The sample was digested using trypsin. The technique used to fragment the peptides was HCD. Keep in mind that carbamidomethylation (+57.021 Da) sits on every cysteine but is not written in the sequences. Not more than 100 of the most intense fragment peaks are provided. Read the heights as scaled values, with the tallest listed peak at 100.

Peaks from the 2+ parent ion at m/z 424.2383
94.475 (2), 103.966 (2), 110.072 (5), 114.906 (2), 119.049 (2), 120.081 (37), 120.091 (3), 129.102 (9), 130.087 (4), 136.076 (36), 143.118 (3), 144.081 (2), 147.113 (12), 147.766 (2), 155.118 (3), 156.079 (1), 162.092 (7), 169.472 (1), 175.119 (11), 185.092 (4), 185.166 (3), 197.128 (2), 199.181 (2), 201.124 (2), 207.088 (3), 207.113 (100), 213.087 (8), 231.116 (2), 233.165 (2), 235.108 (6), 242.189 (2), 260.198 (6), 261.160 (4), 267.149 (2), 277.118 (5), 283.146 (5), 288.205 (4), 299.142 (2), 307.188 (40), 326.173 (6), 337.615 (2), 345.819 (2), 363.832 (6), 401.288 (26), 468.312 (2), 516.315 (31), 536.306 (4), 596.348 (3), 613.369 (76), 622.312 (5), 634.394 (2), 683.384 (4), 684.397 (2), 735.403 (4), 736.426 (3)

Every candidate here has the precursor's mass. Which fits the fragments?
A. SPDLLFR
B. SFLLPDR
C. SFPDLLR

SFPDLLR, labeled C. Matched b and y ions: 2 for A, 4 for B and 7 for C.

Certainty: confident
Fragment ions:
immonium F: 120.081
y1: 175.119
internal PD-CO: 185.092
a2: 207.113
internal PD: 213.087
b2: 235.108
y2: 288.205
y5++: 307.188
internal PDL: 326.173
y3: 401.288
y4: 516.315
y5: 613.369